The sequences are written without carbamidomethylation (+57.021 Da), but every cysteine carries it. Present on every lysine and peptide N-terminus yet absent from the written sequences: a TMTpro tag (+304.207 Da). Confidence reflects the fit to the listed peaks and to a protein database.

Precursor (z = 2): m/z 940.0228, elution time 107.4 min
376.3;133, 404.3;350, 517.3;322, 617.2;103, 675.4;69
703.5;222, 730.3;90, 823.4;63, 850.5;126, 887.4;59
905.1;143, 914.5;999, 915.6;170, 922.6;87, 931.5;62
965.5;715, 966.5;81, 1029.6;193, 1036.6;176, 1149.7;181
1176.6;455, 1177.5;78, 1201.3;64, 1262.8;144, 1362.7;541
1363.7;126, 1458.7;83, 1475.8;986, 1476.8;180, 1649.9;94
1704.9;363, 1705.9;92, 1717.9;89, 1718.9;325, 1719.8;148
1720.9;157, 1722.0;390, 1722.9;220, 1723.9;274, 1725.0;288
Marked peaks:
376.3 a1
404.3 b1
517.3 b2
617.2 y5
675.4 a3
703.5 b3
730.3 y6
850.5 b4
914.5 y8
915.6 y8 iso1
965.5 b5
966.5 b5 iso1
1029.6 y9
1036.6 b6
1149.7 b7
1176.6 y10
1177.5 y10 iso1
1262.8 b8
1362.7 y11
1363.7 y11 iso1
1458.7 y12-NH3
1475.8 y12
1476.8 y12 iso1
1704.9 b12
1705.9 b12 iso1
Leading candidate: VLWFDALINNVDR (0.99)
Monoisotopic mass: 1878.0324 Da | Mass error: -0.7 ppm | Matched intensity: 74% | Order taken from the database: N9-D12

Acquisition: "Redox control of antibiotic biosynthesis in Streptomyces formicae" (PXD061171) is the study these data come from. Taxonomy: Streptomyces formicae. Sample conditions: material: whole-cell biomass; medium: SFM agar; time: 5 days growth. Proteolytic enzyme: trypsin. Instrument used: Orbitrap Eclipse. Fragmentation used: CID. Fragment tolerance: 0.5 m/z.